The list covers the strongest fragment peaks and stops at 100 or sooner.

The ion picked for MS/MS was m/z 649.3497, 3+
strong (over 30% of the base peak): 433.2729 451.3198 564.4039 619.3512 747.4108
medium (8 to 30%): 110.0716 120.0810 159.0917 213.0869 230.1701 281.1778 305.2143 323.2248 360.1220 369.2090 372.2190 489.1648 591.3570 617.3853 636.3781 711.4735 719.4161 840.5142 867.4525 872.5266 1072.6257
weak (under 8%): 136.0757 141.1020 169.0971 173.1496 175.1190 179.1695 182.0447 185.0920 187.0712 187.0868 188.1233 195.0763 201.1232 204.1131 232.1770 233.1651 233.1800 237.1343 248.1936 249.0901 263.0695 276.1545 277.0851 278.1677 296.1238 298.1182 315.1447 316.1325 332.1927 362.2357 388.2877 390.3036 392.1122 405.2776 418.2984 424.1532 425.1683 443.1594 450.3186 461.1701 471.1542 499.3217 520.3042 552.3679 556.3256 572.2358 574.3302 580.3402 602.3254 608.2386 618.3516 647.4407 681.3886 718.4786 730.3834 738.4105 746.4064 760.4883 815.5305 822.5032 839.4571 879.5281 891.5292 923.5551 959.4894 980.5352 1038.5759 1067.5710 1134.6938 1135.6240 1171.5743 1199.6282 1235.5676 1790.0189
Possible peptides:
1. [TMTpro]-QWQPDM[Oxidation]EFIK[TMTpro], probability 99%
Mods: a TMTpro tag on the N-terminus, oxidation on M6 and a TMTpro tag on K10 | Elemental formula: C77[13C]14H138N16[15N]4O24S | Precursor mass error: +0.4 ppm | Intensity explained: 63% | Cleavages seen: 8 of 9 | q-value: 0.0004 | Protein: NADH dehydrogenase [ubiquinone] iron-sulfur protein 2, mitochondrial (NDUFS2, A0A9F2KV97) | Position in protein: 32-41 | Measured neutral mass: 1945.027 Da | Residues the ladder does not order: P4-D5
Ions assigned:
451.32 → y1
564.40 → y2
711.47 → y3
840.51 → y4
1199.63 → y7
433.27 → b1
619.35 → b2
747.41 → b3
959.49 → b5
1235.57 → b7
822.50 → y4-H2O
923.56 → y5-CH4SO
1038.58 → y6-CH4SO
1135.62 → y7-CH4SO
602.33 → b2-NH3
730.38 → b3-NH3
1171.57 → b7-CH4SO
405.28 → a1
591.36 → a2
719.42 → a3
185.09 → internal PD-CO
213.09 → internal PD
249.09 → internal M[Oxidation]E-CO
263.07 → internal DM[Oxidation]
277.09 → internal M[Oxidation]E
315.14 → internal WQ
360.12 → internal PDM[Oxidation]
392.11 → internal DM[Oxidation]E
424.15 → internal M[Oxidation]EF
489.16 → internal PDM[Oxidation]E
120.08 → imm F
159.09 → imm W
305.21 → intact tag

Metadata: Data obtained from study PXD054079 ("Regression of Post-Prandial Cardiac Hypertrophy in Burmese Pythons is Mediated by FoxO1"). Sample from Python bivittatus. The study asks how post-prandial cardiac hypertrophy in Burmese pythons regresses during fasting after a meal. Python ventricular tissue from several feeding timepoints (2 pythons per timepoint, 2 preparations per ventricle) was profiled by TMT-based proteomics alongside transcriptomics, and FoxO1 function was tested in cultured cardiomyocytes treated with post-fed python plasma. Conditions of this sample: material: heart ventricle tissue; mixed: pooled feeding timepoints (TMT multiplex). Proteolysis: trypsin. Analysis was carried out on Q Exactive HF-X. Multiply charged fragments may be listed at their singly charged m/z, since the data were charge-deconvoluted.